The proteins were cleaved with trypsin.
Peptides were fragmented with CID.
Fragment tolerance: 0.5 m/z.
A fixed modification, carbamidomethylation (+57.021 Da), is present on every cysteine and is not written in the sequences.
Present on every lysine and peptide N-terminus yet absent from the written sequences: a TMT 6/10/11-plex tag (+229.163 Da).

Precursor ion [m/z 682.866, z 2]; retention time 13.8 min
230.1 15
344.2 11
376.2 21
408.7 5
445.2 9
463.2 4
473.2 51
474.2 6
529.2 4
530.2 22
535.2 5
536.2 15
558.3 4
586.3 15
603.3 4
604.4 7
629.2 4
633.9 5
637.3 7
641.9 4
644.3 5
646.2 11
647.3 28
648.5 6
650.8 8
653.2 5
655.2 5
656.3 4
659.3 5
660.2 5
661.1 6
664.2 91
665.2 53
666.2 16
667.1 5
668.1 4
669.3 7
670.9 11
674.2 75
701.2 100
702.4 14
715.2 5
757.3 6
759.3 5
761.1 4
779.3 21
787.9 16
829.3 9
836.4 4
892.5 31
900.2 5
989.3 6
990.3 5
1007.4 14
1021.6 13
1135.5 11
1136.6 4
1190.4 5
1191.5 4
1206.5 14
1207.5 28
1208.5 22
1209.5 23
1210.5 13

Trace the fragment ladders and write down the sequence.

Precursor m/z = 682.866, charge = 2+, neutral mass = 1363.717 Da.

For the y series, read from the C-terminus and start from water plus a proton (19.018):
y1 376.2: +357.2 = K(+229.16)
y2 536.2: +160.0 = C(+57.02)
y3 664.2: +128.0 = Q
y4 779.3: +115.1 = D
y5 892.5: +113.2 = L/I
y6 1021.6: +129.1 = E
Gap between the last y ion and the whole peptide (MH+): 343.1 = N with the terminal +229.16

In the b series, reading runs from the N-terminus and begins at a proton (1.007):
b1 344.2: +343.2 = N with the terminal +229.16
b2 473.2: +129.0 = E
b3 586.3: +113.1 = L/I
b4 701.2: +114.9 = D
b5 829.3: +128.1 = Q
b6 989.3: +160.0 = C(+57.02)
From the end of the b ladder to the whole peptide (MH+, less water): 357.4 = K(+229.16)

The matched peptide is NELDQCK, calculated mass 1363.717 Da. The steps do not tell L from I, so the letters chosen there are not shown by the ladders.

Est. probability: 99%
Matched peaks: b_1+ at 344.2, y_1+ at 376.2, a_2+ at 445.2, b_2+ at 473.2, b_2+ iso1 at 474.2, y_2+ at 536.2, a_3+ at 558.3, b_3+ at 586.3, y_3-H2O+ at 646.2, y_3-NH3+ at 647.3, y_3+ at 664.2, parent-H2O++ at 674.2, b_4+ at 701.2, b_4+ iso1 at 702.4, y_4+ at 779.3, b_5+ at 829.3, y_5+ at 892.5, b_6+ at 989.3, y_6+ at 1021.6